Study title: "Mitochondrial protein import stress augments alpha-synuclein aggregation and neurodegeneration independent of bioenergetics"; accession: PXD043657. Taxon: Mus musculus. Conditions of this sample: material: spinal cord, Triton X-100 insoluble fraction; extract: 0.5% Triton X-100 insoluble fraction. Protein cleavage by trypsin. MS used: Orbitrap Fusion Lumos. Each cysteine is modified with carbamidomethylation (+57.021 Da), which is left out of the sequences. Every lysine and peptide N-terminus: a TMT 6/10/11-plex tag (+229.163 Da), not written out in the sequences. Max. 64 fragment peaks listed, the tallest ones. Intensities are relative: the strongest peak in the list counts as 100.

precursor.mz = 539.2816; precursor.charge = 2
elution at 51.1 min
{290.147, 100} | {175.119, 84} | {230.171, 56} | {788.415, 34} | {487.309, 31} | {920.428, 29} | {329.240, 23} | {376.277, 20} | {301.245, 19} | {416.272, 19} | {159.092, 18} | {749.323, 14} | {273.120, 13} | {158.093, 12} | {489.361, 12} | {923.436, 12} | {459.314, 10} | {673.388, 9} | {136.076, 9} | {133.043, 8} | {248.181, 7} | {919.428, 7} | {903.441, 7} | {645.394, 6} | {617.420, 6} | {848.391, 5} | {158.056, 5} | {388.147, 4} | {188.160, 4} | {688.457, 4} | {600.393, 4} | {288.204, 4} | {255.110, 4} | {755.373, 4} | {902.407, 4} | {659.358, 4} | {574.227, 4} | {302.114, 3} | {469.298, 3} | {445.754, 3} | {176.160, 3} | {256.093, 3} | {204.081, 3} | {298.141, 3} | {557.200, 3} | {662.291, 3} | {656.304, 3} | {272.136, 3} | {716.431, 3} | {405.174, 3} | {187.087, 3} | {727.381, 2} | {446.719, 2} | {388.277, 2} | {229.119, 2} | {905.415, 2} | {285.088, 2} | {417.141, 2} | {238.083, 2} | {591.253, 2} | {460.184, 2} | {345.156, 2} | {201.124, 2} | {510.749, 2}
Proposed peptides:
- VSAWDDR (99%)
Elemental formula: C44[13C]4H73N12[15N]O15
Theoretical neutral mass: 1076.5454 Da
Precursor error: +3.0 ppm
Intensity explained: 71%
Cleavages seen: 6 of 6
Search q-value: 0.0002
Protein's organism: Mus musculus
Precursor neutral mass: 1076.549 Da
Specificity: one end was not made by the enzyme
Order taken from the database: none
Ion assignments: y1-17 at 158.093, imm W at 159.092, y1 at 175.119, tag ion at 230.171, y2-18 at 272.136, y2-17 at 273.120, y2 at 290.147, a1 at 301.245, int WD at 302.114, b1 at 329.240, int SAW at 345.156, y3-17 at 388.147, a2 at 388.277, y3 at 405.174, b2 at 416.272, int WDD at 417.141, a3 at 459.314, int SAWD at 460.184, b3-18 at 469.298, b3 at 487.309, y4-17 at 574.227, y4 at 591.253, a4 at 645.394, y5 at 662.291, b4 at 673.388, y6 at 749.323, b5 at 788.415, b6 at 903.441